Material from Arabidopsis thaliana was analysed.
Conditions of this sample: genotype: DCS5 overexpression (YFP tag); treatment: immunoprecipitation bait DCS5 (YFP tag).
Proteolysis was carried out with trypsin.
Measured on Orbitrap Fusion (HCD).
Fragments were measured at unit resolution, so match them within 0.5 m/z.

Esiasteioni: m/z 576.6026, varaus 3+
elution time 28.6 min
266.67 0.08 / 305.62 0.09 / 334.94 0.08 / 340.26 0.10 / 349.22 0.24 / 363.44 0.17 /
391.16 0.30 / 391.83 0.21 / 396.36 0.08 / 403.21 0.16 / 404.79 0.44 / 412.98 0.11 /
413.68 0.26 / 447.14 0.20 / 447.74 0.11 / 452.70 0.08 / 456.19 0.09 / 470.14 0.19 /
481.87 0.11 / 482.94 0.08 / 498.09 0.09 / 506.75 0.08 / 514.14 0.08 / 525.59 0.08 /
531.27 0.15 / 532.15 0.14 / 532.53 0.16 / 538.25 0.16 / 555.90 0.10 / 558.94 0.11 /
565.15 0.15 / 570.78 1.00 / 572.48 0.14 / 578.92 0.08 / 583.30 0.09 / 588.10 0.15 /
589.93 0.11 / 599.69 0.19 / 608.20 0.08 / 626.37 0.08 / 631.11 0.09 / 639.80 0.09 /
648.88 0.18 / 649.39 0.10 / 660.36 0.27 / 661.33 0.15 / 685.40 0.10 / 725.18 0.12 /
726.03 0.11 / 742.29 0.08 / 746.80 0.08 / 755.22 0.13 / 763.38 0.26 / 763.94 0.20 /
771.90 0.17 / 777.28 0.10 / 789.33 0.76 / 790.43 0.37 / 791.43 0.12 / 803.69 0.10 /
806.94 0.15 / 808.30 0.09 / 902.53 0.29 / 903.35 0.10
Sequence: DSNDRHTLEEQVER - 99%
Elemental formula: C68H110N24O29
Monoisotopic mass: 1726.7871 Da
Matched intensity: 36%
Bond coverage: 10 of 13
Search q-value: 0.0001
Observed mass: 1726.786 Da
Peak labels: 403.21: y3, 404.79: b7-H2O(2+), 413.68: b7(2+), 531.27: y4, 648.88: y10(2+), 660.36: y5, 661.33: y5 isotope, 725.18: b6, 763.38: y12(2+), 777.28: b13(2+), 789.33: y6, 790.43: y6 isotope, 806.94: y13(2+), 808.30: b7-H2O, 902.53: y7, 903.35: y7 isotope